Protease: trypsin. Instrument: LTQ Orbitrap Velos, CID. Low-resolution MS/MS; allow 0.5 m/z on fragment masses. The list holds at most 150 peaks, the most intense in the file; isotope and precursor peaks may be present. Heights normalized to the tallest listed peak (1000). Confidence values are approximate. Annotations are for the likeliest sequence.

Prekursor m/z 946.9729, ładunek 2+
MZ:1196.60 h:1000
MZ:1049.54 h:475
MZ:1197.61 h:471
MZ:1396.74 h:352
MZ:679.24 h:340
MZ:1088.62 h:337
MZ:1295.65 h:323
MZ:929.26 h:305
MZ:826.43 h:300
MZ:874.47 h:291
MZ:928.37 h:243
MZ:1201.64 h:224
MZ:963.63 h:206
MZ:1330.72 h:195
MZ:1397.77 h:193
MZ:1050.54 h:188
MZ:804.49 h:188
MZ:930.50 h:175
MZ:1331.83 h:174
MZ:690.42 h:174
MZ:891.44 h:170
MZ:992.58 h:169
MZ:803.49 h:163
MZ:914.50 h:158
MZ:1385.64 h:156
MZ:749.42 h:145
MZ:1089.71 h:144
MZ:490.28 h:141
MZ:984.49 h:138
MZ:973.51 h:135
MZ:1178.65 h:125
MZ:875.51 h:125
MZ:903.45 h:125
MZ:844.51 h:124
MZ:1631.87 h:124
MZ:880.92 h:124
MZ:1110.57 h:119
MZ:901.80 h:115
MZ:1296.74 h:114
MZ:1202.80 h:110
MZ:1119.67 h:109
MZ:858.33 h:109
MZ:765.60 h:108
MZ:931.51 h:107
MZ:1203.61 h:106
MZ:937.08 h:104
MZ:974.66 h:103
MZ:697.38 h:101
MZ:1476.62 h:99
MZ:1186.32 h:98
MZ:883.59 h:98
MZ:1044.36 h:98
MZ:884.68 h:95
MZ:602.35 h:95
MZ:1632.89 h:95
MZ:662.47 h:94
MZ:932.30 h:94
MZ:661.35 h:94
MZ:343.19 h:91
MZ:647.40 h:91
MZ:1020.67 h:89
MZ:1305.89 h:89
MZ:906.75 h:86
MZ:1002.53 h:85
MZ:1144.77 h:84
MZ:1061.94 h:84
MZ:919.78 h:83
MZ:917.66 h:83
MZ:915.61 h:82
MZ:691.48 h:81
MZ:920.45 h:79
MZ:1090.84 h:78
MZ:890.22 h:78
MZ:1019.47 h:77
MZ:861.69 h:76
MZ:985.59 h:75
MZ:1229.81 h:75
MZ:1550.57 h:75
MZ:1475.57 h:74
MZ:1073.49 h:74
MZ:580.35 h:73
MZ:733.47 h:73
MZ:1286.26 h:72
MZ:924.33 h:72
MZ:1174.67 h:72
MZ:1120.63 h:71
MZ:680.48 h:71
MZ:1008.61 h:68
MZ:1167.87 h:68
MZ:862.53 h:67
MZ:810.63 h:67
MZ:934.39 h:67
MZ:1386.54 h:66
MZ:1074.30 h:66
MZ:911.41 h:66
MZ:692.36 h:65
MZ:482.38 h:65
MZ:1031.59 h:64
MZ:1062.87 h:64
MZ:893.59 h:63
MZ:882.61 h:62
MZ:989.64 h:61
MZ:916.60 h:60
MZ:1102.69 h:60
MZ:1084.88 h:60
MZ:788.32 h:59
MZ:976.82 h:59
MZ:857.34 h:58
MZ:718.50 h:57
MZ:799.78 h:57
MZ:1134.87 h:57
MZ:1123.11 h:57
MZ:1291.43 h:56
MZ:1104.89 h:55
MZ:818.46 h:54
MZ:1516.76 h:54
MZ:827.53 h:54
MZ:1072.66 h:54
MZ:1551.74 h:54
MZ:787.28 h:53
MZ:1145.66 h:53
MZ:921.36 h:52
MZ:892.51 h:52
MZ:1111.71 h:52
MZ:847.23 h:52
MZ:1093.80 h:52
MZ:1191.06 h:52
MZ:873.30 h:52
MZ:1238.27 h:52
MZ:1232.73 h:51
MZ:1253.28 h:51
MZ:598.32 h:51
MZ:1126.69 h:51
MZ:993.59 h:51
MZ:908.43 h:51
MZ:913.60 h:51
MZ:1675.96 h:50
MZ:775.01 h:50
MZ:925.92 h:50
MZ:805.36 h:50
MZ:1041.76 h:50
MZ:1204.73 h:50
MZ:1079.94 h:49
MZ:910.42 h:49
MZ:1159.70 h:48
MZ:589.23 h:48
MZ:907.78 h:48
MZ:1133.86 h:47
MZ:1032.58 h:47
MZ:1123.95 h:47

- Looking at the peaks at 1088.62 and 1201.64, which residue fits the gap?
  Spacing 113.02 -> leucine or isoleucine (L/I), residue mass 113.08.

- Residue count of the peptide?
  17 amino acid residues.

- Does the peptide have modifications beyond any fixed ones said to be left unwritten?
  Yes, it carries oxidation on M2.

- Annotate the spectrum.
  343.19 (y3 +PVK), 490.28 (y4 +F), 690.42 (y6 +TV), 803.49 (y7 +L), 874.47 (y8 +A), 973.51 (y9 +V), 1088.62 (y10 +D), 1201.64 (y11 +L), 1330.72 (y12 +E), 1516.76 (y14 +GE), 1631.87 (y15 +D), 920.45 (b8), 1019.47 (b9 +V), 787.28 (b7-H2O), 788.32 (b7-NH3), 1385.64 (b13-H2O), 691.48 (y6 iso1), 875.51 (y8 iso1), 921.36 (b8 iso1), 974.66 (y9 iso1), 1089.71 (y10 iso1), 1202.80 (y11 iso1), 1331.83 (y12 iso1), 1632.89 (y15 iso1)

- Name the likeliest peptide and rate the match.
  NM[+15.9949]DGEELDVALTVFPVK [99%]

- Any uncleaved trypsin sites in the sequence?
  None.

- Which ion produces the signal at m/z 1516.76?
  Identity of m/z 1516.76: y14 - the last 14 residues (GEELDVALTVFPVK), charge 1+.